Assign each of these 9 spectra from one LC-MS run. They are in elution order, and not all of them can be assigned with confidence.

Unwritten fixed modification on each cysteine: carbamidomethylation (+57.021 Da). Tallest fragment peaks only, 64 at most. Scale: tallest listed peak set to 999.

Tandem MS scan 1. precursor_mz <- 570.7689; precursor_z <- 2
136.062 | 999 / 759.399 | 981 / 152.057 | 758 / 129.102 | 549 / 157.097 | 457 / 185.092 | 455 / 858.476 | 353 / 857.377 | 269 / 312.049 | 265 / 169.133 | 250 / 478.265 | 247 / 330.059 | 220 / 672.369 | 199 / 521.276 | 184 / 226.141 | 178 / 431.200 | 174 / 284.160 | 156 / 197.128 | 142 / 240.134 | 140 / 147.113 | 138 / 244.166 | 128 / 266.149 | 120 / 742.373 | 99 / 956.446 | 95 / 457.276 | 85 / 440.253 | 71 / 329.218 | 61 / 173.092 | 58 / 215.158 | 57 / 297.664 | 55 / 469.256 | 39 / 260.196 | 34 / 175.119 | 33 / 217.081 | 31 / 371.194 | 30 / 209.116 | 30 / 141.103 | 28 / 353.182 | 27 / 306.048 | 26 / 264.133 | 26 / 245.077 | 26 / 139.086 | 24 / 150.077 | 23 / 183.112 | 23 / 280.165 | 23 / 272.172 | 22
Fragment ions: 147.113: y1, 260.196: y2, 857.377: y7, 956.446: y8, 185.092: b2, 284.160: b3, 371.194: b4, 129.102: y1-H2O, 329.218: y3-H3PO4, 457.276: y4-H3PO4, 672.369: y6-H3PO4, 759.399: y7-H3PO4, 858.476: y8-H3PO4, 478.265: y9-H3PO4++, 266.149: b3-H2O, 353.182: b4-H2O, 157.097: a2, 169.133: internal PV-CO, 197.128: internal PV
Potential peptides:
#1 SPVSSQQS[Phospho]LK [95%]
Mods: phosphorylation on S8
Theoretical neutral mass: 1139.5224 Da
Backbone bonds with an ion: 5 of 9

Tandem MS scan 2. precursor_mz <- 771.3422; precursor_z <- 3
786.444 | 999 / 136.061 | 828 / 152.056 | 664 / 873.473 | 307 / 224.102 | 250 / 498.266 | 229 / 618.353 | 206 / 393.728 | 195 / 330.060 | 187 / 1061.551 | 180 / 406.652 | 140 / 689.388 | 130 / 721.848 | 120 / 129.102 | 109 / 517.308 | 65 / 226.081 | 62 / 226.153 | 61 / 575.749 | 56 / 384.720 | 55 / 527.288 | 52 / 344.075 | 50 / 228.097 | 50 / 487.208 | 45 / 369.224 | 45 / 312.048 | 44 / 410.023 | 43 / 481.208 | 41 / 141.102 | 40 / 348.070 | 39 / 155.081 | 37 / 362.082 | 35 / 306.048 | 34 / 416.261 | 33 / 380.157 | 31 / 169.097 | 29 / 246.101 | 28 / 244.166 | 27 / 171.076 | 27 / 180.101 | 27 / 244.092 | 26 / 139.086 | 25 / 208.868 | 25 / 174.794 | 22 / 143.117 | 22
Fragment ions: 416.261: y3, 517.308: y4, 618.353: y5, 689.388: y6, 786.444: y7, 393.728: y7++, 873.473: y8, 1061.551: y10, 487.208: b6, 384.720: y7-H2O++, 244.092: b3-H2O, 344.075: internal GHS[Phospho]-H2O, 362.082: internal GHS[Phospho]
Potential peptides:
#1 SSSPGAGGGHS[Phospho]TSTSTSPATTLQR [25%]
#2 SSSPGAGGGHSTS[Phospho]TSTSPATTLQR [20%]
#3 SSSPGAGGGHST[Phospho]STSTSPATTLQR [15%]
#4 SSS[Phospho]PGAGGGHSTSTSTSPATTLQR [15%]

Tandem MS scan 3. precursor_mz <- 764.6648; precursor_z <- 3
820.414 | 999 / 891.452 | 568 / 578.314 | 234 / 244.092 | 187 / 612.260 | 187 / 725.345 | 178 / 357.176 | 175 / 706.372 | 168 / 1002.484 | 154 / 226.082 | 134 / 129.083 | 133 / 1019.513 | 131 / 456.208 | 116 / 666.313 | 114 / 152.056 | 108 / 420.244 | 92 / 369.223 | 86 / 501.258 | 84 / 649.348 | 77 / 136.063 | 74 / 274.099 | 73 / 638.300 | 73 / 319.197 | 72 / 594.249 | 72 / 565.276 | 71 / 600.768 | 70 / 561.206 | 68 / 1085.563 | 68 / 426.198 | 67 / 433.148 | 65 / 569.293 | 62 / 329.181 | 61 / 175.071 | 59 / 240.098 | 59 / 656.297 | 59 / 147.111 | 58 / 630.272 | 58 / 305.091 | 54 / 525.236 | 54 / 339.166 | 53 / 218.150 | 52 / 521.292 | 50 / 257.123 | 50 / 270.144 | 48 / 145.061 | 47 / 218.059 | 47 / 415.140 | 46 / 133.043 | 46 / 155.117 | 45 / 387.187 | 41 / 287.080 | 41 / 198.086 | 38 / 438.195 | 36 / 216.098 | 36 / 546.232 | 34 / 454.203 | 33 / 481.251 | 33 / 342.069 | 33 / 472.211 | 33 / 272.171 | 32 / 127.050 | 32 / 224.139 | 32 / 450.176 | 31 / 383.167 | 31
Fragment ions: 147.111: y1, 218.150: y2, 319.197: y3, 420.244: y4, 521.292: y5, 578.314: y6, 649.348: y7, 706.372: y8, 820.414: y10, 891.452: y11, 1019.513: y12, 175.071: b2, 342.069: b3, 1002.484: y12-NH3, 501.258: y12-H2O++, 244.092: b3-H3PO4, 357.176: b4-H3PO4, 630.272: b7-H3PO4, 127.050: internal SG-H2O, 145.061: internal SG, 198.086: internal SQ-H2O, 216.098: internal SQ, 218.059: internal CG, 257.123: internal QQ, 287.080: internal CGS-H2O, 305.091: internal CGS, 387.187: internal ISGE, 433.148: internal CGSQ, 133.043: imm(C(cam))
Potential peptides:
#1 SSS[Phospho]ISGEICGSQQAGGGAGTTTAK [70%]
#2 S[Phospho]SSISGEICGSQQAGGGAGTTTAK [10%]
#3 SSSIS[Phospho]GEICGSQQAGGGAGTTTAK [5%]
#4 SS[Phospho]SISGEICGSQQAGGGAGTTTAK [5%]

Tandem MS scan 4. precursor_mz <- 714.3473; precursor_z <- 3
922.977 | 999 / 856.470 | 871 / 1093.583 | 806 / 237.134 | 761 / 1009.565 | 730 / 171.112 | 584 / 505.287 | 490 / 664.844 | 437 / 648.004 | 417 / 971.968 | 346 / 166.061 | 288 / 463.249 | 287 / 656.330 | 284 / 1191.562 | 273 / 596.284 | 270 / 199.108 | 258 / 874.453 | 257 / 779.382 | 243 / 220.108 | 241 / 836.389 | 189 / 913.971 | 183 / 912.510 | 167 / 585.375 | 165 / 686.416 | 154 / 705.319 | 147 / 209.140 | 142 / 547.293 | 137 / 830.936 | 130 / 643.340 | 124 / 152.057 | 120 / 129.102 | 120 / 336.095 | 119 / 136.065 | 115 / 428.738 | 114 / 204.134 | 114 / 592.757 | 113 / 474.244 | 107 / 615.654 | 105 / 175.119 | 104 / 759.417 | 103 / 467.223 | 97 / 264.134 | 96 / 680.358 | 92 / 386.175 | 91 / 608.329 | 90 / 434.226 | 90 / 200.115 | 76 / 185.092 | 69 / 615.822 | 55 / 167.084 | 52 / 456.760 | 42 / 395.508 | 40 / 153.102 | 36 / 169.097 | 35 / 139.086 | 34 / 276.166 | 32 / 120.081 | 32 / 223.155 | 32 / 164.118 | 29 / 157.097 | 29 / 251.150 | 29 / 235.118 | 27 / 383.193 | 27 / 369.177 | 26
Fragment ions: 175.119: y1, 276.166: y2, 585.375: y5, 686.416: y6, 912.510: y8, 456.760: y8++, 1009.565: y9, 505.287: y9++, 971.968: y18++, 199.108: b2, 383.193: b4, 608.329: y11-H3PO4++, 680.358: y13-H3PO4++, 830.936: y16-H3PO4++, 874.453: y17-H3PO4++, 922.977: y18-H3PO4++, 171.112: a2
Potential peptides:
#1 TPPSTTVGSHS[Phospho]PPETPVLTR [90%]
#2 TPPSTTVGS[Phospho]HSPPETPVLTR [5%]
Mods: phosphorylation on S11
Theoretical neutral mass: 2140.0202 Da
Backbone bonds with an ion: 8 of 19

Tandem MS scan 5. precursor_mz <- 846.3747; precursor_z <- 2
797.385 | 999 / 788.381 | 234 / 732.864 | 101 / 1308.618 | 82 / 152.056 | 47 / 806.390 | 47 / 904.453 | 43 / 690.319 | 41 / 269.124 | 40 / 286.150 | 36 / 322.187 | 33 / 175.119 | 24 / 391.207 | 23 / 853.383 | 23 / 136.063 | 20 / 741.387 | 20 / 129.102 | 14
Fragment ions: 175.119: y1, 322.187: y2, 286.150: b2, 741.387: b7, 904.453: b8, 391.207: y3-H3PO4, 690.319: y6-H3PO4, 853.383: y7-H3PO4, 1308.618: y12-H3PO4, 732.864: y13-H3PO4++, 269.124: b2-NH3, 797.385: precursor-H3PO4++
Potential peptides:
#1 ERPSSAIYPSDS[Phospho]FR [70%]
#2 ERPSSAIYPS[Phospho]DSFR [25%]

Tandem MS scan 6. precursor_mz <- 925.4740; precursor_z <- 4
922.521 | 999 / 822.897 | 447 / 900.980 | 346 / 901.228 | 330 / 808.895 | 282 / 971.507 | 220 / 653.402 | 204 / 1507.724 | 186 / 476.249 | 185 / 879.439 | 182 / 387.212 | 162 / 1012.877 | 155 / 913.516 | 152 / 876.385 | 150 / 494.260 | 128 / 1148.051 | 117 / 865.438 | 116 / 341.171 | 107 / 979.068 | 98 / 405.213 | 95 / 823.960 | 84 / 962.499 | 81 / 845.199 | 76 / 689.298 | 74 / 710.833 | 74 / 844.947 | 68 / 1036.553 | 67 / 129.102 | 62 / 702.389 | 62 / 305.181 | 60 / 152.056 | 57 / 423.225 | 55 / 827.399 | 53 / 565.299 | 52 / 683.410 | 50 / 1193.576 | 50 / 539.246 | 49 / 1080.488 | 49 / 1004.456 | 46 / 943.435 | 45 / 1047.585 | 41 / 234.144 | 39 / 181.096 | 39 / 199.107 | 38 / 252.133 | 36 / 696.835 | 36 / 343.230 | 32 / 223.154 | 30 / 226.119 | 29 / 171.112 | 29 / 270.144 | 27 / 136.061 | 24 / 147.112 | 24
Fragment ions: 147.112: y1, 234.144: y2, 305.181: y3, 702.389: y12++, 971.507: y17++, 423.225: b4, 494.260: b5, 565.299: b6, 1507.724: b15, 822.897: b16++, 879.439: b17++, 129.102: y1-H2O, 683.410: y7-H3PO4, 1047.585: y9-H2O, 653.402: y12-H3PO4++, 922.521: y17-H3PO4++, 962.499: y17-H2O++, 979.068: y18-H3PO4++, 405.213: b4-H2O, 476.249: b5-H2O, 900.980: precursor-H3PO4++++, 171.112: internal VA, 181.096: internal PT-H2O, 199.107: internal PT, 226.119: internal PQ, 252.133: internal PTA-H2O, 270.144: internal PTA, 539.246: internal PTPQD, 901.228: precursor-H3PO4++++ iso1
Potential peptides:
#1 [Gln->pyro-Glu]-QLPTAAPDKTEVTGDHIPTPQDLPQRKPS[Phospho]LVASK [90%]
Mods: cyclisation to pyroglutamate on the N-terminus and phosphorylation on S29
Theoretical neutral mass: 3697.8717 Da
Backbone bonds with an ion: 10 of 33

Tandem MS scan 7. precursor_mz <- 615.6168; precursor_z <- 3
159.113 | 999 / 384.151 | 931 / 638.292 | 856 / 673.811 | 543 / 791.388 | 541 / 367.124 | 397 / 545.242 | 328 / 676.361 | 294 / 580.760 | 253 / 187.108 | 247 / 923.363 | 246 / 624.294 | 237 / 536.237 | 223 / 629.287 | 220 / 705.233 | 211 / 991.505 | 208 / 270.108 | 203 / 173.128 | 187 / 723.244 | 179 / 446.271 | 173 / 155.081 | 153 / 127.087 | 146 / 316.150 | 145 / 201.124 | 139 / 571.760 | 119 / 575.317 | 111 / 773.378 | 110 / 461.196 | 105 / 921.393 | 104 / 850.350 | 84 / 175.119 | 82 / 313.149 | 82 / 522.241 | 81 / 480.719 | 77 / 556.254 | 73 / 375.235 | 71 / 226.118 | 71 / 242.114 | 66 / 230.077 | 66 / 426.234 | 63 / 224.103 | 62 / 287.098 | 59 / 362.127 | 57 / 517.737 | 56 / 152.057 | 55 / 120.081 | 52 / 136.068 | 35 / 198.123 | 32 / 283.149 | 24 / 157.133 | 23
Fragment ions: 175.119: y1, 375.235: y3, 446.271: y4, 575.317: y5, 676.361: y6, 791.388: y7, 991.505: y9, 773.378: y7-H2O, 283.149: b3-H3PO4, 723.244: b7-H2O, 362.127: b7-H2O++, 923.363: b9-H2O, 316.150: internal SID
Potential peptides:
#1 RGS[Phospho]GDTSISIDTEASIR [65%]
#2 RGSGDT[Phospho]SISIDTEASIR [20%]
#3 RGSGDTS[Phospho]ISIDTEASIR [15%]

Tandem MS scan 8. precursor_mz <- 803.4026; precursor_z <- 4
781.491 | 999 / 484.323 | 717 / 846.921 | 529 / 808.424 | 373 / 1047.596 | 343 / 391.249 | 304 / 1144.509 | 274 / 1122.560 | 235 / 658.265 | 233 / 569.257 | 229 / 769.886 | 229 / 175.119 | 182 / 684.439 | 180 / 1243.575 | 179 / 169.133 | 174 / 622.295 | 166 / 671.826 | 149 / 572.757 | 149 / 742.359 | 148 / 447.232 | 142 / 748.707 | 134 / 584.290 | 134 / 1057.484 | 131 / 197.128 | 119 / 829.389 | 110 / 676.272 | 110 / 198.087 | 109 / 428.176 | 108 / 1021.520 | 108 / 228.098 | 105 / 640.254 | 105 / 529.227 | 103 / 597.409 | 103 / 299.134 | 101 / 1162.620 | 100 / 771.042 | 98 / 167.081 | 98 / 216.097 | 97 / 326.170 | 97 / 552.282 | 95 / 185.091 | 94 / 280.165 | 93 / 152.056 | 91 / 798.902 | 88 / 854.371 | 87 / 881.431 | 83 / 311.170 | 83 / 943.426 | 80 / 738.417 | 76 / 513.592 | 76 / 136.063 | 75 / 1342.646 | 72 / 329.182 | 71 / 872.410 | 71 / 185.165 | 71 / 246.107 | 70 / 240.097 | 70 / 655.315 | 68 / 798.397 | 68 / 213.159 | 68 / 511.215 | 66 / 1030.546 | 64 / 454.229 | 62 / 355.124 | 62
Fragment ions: 175.119: y1, 447.232: y4, 584.290: y5, 742.359: y7, 829.389: y8, 943.426: y9, 1057.484: y10, 1144.509: y11, 572.757: y11++, 1243.575: y12, 622.295: y12++, 1342.646: y13, 671.826: y13++, 769.886: y15++, 513.592: y15+++, 798.397: y16++, 846.921: y17++, 213.159: b2, 881.431: y18-H3PO4++, 1122.560: y23-H3PO4++, 738.417: b7-H2O, 185.165: a2, 798.902: precursor-H2O++++, 228.098: internal SSA-H2O, 246.107: internal SSA, 311.170: internal NTL-H2O, 329.182: internal NTL
Potential peptides:
#1 LVNTLNTIPSLGQS[Phospho]PGPVVVSNNSSAHGSQR [90%]
#2 LVNTLNTIPS[Phospho]LGQSPGPVVVSNNSSAHGSQR [5%]
Mods: phosphorylation on S14
Theoretical neutral mass: 3209.5830 Da
Backbone bonds with an ion: 14 of 30

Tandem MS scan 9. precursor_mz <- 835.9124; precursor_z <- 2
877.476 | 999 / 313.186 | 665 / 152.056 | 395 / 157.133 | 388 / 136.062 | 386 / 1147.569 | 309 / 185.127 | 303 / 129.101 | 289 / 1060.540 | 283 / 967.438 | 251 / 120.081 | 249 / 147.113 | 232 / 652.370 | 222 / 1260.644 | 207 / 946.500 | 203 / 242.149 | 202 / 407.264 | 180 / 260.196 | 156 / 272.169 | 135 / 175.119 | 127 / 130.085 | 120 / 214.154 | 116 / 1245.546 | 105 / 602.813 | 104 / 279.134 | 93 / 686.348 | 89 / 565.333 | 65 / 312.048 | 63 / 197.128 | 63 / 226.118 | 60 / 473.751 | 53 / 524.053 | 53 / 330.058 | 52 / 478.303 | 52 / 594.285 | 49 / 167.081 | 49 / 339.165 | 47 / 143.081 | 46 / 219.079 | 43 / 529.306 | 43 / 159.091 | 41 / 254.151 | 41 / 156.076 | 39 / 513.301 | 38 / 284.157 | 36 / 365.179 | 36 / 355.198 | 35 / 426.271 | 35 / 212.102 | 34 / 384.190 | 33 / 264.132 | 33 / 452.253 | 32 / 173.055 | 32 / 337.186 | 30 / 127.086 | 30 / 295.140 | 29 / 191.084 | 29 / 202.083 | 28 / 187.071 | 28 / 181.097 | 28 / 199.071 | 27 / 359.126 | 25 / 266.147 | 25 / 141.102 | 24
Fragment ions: 147.113: y1, 260.196: y2, 407.264: y3, 478.303: y4, 565.333: y5, 652.370: y6, 877.476: y9, 1245.546: y12, 185.127: b2, 313.186: b3, 426.271: b4, 513.301: b5, 129.101: y1-H2O, 130.085: y1-NH3, 946.500: y10-H3PO4, 473.751: y10-H3PO4++, 1060.540: y11-H3PO4, 1147.569: y12-H3PO4, 1260.644: y13-H3PO4, 157.133: a2, 202.083: internal SN, 214.154: internal LQ-CO, 226.118: internal PGA, 242.149: internal LQ, 120.081: imm(F)
Potential peptides:
#1 ALQLSNS[Phospho]PGASSAFLK [99%]
Mods: phosphorylation on S7
Theoretical neutral mass: 1669.8077 Da
Backbone bonds with an ion: 11 of 15

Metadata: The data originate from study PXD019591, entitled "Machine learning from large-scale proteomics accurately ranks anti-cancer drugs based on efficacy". The sample comes from Homo sapiens. The sample: material: cancer cell line. The digest was prepared with trypsin. The peptides were measured on Q Exactive Plus.